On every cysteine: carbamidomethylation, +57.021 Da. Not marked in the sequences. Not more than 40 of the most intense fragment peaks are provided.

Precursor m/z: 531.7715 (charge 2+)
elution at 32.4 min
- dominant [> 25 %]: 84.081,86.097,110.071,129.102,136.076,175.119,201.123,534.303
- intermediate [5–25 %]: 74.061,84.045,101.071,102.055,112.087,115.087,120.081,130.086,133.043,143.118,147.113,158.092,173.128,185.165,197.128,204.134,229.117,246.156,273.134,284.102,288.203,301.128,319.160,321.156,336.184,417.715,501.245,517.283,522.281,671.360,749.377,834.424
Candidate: DIYHPVYR (confidence 99%)
Molecular formula: C50H71N13O13; Calculated mass: 1061.5294 Da; Precursor neutral mass: 1061.528 Da; Residues the ladder does not order: D1-I2, P5-Y7
Labelled peaks: 175.12 is y1, 534.30 is y4, 671.36 is y5, 336.18 is y5++, 834.42 is y6, 417.72 is y6++, 229.12 is b2, 158.09 is y1-NH3, 321.16 is y2-NH3, 201.12 is a2, 197.13 is int. PV, 273.13 is int. YH-CO, 301.13 is int. YH, 86.10 is imm L/I, 110.07 is imm H, 112.09 is imm R-NH3, 136.08 is imm Y

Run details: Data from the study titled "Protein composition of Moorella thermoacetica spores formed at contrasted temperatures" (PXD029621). Derived from Moorella thermoacetica ATCC 39073. Sample details: strain: ATCC 39073; material: spores; treatment: sporulation at 55 °C; medium: meat liver agar; extract: total spore protein extract. The digestion used trypsin. Measured on Exactive Plus (HCD).